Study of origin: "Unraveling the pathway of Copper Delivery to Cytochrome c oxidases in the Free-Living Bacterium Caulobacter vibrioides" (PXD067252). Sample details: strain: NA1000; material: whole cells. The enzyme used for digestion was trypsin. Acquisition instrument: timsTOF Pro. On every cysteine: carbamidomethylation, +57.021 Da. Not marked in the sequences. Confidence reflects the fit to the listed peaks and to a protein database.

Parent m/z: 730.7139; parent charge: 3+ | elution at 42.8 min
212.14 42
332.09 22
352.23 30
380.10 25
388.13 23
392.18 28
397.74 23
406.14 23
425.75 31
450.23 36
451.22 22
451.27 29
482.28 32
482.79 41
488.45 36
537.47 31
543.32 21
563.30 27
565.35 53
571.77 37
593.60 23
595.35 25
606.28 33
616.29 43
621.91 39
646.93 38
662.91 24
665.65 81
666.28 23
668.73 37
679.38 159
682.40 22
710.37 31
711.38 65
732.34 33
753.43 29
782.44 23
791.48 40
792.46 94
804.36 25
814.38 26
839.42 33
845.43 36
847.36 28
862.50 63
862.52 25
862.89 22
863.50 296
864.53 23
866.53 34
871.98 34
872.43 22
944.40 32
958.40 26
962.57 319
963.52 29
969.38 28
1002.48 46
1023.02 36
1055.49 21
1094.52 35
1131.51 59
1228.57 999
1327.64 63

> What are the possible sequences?
1. KGPAPLN[Deamidated]LAVPEYEFLSDTK (probable)

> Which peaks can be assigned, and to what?
y4 450.23; b5 451.27; y5 563.30; y10-NH3^2 606.28; int. PEYEF 666.28; b7 679.38; y6 710.37; b8 792.46; y7 839.42; b9 863.50; b10 962.57; y8 1002.48; y19-NH3^2 1023.02; y9 1131.51; y10 1228.57; y11 1327.64

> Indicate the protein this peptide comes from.
Ubiquinol-cytochrome c reductase iron-sulfur subunit (CCNA_00505, A0A0H3C5K1), residues 160 to 179.

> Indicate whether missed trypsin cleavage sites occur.
Yes, 1: after K1.

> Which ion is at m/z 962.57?
m/z 962.57 = b10; the first 10 residues (KGPAPLNLAV), charge 1+.